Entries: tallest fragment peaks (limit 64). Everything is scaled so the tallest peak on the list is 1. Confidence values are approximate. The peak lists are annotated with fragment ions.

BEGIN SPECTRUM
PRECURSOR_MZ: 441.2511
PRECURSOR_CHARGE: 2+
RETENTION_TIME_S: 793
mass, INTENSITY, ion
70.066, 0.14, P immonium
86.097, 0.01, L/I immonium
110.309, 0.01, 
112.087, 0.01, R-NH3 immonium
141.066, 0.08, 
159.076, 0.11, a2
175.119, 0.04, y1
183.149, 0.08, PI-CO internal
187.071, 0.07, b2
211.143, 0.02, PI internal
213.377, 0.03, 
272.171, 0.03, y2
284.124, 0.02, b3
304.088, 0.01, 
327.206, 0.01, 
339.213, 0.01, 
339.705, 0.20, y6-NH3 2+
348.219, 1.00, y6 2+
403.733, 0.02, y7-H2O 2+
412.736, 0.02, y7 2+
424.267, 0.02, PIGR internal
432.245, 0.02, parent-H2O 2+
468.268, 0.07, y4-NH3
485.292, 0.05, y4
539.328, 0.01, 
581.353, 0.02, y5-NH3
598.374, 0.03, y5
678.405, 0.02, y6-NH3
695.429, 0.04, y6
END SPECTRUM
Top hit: GEPIGRPR
P(correct): 99%
PTMs: none
Chemical formula: C37H64N14O11
Calculated mass: 880.4879 Da
Precursor error: -0.3 ppm
Intensity explained: 92%
Cleavages seen: 6 of 7
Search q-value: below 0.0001
Observed mass: 880.488 Da

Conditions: Organism of origin: Maribacter sp. MAR_2009_72. Experimental condition: strain: MAR_2009_72 (DSM 29384); material: cells; medium: HaHa_100V with 0.3 g/L casamino acids; treatment: galactose; dose: 2 g/L; time: harvest at OD600 0.25. The proteins were cleaved with trypsin. Fragment spectra were generated by HCD and measured on Q Exactive HF.